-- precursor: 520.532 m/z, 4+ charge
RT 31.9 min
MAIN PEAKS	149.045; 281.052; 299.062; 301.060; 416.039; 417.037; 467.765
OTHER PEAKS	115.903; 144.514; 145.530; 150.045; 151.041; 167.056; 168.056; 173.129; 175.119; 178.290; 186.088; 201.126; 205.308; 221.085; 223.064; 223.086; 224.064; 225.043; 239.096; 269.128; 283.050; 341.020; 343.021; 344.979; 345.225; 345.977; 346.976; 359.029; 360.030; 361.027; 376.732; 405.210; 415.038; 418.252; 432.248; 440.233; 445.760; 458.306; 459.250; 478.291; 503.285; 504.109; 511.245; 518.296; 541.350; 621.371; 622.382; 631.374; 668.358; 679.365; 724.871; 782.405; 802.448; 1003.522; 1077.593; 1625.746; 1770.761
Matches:
#1 RAHLTVGQAAAGGSGNLLTER (0.99)
Mods: none
Monoisotopic mass: 2078.0981 Da
Explained intensity: 18%
Backbone bonds with an ion: 10 of 20
Protein's organism: Homo sapiens
Observed mass: 2078.099 Da
Stretches of unproven order: R1-L4, T5-Q8, G12-S14, G15-N16, T19-E20
Peaks accounted for:
ion	m/z
y1	175.119
y3	405.210
b8++	432.248
b9-NH3++	459.250
b9++	467.765
b4	478.291
b10++	503.285
y4	518.296
y5	631.374
b16++	724.871
y7	802.448
y10	1003.522

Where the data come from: The sample comes from Homo sapiens. Sample details: strain: RPMI8226; material: myeloma cell line immunoprecipitate; genotype: transfected with HA-EZH2 plasmid; treatment: anti-HA immunoprecipitation (bait HA-EZH2); extract: anti-HA immunoprecipitate, SDS-PAGE gel band, trypsin digest. Digested with trypsin. Instrument: LTQ Orbitrap (fragmentation by HCD).